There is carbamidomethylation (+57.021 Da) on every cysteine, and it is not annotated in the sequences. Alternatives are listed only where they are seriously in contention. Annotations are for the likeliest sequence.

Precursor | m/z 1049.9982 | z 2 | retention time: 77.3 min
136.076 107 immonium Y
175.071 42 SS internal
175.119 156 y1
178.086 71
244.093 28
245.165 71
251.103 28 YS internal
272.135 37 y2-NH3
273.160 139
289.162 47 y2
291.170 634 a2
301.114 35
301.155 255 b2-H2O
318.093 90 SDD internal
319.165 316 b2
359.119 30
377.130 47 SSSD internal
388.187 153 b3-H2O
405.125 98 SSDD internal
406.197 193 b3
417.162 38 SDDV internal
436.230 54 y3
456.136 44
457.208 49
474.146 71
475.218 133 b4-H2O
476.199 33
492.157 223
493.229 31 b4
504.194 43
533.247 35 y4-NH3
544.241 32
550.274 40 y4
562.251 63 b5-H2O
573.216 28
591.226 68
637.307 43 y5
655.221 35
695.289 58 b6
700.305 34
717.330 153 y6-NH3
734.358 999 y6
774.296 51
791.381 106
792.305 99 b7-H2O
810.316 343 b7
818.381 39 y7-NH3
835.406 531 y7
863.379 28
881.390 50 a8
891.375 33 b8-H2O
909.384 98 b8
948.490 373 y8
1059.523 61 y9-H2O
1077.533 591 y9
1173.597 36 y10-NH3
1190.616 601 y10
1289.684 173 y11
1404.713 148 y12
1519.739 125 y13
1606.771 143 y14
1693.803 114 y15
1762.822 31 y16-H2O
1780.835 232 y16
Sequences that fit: {"[+42.0106]-LYSSSDDVIELTPSNFNR": 0.99}
Mods: acetylation on the N-terminus; Molecular formula: C91H139N23O34; Monoisotopic mass: 2097.9855 Da; Precursor error: -1.7 ppm; Matched intensity: 86%; Backbone bonds with an ion: 16 of 17; Measured neutral mass: 2097.982 Da; Order not shown by the fragments: L1-Y2

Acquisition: Sample from Homo sapiens. Conditions of this sample: clinical group: histologically normal; time: fetal; material: ovary; extract: SDS-PAGE gel protein fractionation; method: gel fractionation, LTQ Orbitrap Velos; fraction: 14. Frag. method: HCD.